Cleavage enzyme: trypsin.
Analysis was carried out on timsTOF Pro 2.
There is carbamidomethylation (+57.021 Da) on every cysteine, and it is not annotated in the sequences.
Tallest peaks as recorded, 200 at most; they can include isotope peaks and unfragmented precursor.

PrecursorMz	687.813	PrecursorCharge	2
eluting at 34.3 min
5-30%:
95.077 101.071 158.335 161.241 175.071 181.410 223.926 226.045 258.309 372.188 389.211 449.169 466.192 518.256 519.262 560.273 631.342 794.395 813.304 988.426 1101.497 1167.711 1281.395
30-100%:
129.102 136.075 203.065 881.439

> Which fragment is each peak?
389.211 y3; 518.256 y4; 631.342 y5; 794.395 y6; 881.439 y7; 1101.497 y9; 203.065 b2; 129.102 y1-H2O; 372.188 y3-NH3; 175.071 a2; 101.071 Imm-Q; 136.075 Imm-Y; 519.262 y4 M+1

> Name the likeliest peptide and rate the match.
1. SDAGYSYLENQK - 99%